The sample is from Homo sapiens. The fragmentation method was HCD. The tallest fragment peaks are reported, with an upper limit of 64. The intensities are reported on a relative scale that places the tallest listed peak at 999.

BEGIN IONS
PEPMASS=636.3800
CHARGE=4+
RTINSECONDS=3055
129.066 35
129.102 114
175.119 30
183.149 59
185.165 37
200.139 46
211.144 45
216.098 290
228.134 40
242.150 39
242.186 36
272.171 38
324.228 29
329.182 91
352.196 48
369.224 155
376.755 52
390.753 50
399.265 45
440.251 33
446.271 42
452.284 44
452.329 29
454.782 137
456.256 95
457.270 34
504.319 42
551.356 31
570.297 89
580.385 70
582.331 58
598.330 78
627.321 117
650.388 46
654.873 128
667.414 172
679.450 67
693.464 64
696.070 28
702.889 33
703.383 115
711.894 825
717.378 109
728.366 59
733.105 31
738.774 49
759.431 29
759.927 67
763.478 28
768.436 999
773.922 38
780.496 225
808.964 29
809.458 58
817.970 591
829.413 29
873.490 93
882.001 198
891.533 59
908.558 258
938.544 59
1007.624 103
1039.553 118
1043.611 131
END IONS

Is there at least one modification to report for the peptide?
None.

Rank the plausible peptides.
TNIKPILQVINIRPITTGNSPPR 0.99

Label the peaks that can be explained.
m/z 768.44: y14++
m/z 711.89: y13++
m/z 817.97: y15++
m/z 216.10: b2
m/z 908.56: b8
m/z 780.50: b7
m/z 882.00: y16++
m/z 667.41: b6
m/z 369.22: y3
m/z 454.78: b8++
m/z 1043.61: y19++
m/z 654.87: y12++
m/z 1039.55: y10
m/z 627.32: y6
m/z 703.38: y13-NH3++
m/z 1007.62: b9
m/z 456.26: y4
m/z 873.49: y16-NH3++
m/z 329.18: b3
m/z 570.30: y5
m/z 598.33: y11++
m/z 759.93: y14-NH3++
m/z 938.54: y17++
m/z 183.15: int PI-CO
m/z 891.53: b8-NH3
m/z 728.37: y7
m/z 809.46: y15-NH3++
m/z 390.75: b7++
m/z 738.77: y20+++
m/z 352.20: y3-NH3
m/z 200.14: int NI-CO
m/z 650.39: b6-NH3
m/z 211.14: int PI
m/z 452.28: int PILQ
m/z 504.32: b9++
m/z 446.27: b8-NH3++
m/z 228.13: int NI
m/z 242.15: int LQ
m/z 272.17: y2
m/z 242.19: int IK
m/z 702.89: y13-H2O++
m/z 440.25: b4-NH3
m/z 551.36: int PILQV
m/z 175.12: y1
m/z 829.41: y8
m/z 324.23: int PIL
m/z 759.43: y14-H2O++
m/z 808.96: y15-H2O++
m/z 763.48: b7-NH3
m/z 696.07: y19+++

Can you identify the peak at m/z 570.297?
m/z 570.297 represents y5, namely the last 5 residues (NSPPR), charge 1+.

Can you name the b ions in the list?
b2, b3, b6, b7, b8 and b9.

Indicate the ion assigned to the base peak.
The ion observed at m/z 768.436 is y14++. It represents the last 14 residues (INIRPITTGNSPPR), charge 2+.